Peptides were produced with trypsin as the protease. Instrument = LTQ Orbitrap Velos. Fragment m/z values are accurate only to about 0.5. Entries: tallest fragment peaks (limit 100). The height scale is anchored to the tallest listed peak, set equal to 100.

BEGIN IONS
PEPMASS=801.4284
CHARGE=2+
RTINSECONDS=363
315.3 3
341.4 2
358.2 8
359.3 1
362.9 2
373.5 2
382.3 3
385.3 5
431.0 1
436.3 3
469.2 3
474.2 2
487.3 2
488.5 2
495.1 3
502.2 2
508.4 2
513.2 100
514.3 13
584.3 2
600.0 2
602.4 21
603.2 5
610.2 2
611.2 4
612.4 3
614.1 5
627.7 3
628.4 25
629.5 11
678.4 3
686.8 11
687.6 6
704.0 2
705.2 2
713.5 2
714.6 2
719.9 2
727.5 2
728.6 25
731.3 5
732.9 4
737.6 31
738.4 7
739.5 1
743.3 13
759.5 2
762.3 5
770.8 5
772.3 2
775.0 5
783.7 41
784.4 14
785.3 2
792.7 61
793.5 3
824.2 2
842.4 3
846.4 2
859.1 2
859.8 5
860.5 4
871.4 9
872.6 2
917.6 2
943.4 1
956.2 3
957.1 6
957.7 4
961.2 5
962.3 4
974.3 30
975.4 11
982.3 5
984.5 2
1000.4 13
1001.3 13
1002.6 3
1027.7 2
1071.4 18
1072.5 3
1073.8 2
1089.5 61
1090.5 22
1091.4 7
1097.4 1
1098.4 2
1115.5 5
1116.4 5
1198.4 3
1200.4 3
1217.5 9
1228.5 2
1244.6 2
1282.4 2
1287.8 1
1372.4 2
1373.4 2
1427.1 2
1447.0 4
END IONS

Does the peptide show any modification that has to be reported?
No modifications to list.

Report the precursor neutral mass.
1600.842 Da [(m/z − 1.00728) × 2].

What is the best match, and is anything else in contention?
KTKEDEKDDKPIR (confidence 99%)

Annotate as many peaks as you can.
513.2 (y4), 1089.5 (b9), 792.7 (p-H2O²⁺), 737.6 (y12²⁺), 974.3 (b8), 628.4 (y5), 1090.5 (b9 isotope), 602.4 (b5), 1071.4 (b9-H2O), 1000.4 (y8), 514.3 (y4 isotope), 743.3 (y6), 975.4 (b8 isotope), 686.8 (y11²⁺), 629.5 (y5 isotope), 1217.5 (b10), 871.4 (y7), 358.2 (b3), 385.3 (y3), 1115.5 (y9), 731.3 (b6), 611.2 (y5-NH3), 469.2 (b4-H2O), 436.3 (y7²⁺), 842.4 (b7-NH3), 487.3 (b4), 872.6 (y7 isotope), 359.3 (b3 isotope)

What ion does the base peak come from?
Ion: y4. m/z: 513.2. Corresponds to the last 4 residues (KPIR), charge 1+.

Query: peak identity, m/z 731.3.
The ion at m/z 731.3 is b6, corresponding to the first 6 residues (KTKEDE), charge 1+.

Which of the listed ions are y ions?
y3, y4, y5, y6, y7, y8, y9, y11 and y12.

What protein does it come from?
26S proteasome regulatory subunit 7 (PSMC2, P35998), residues 11 to 23.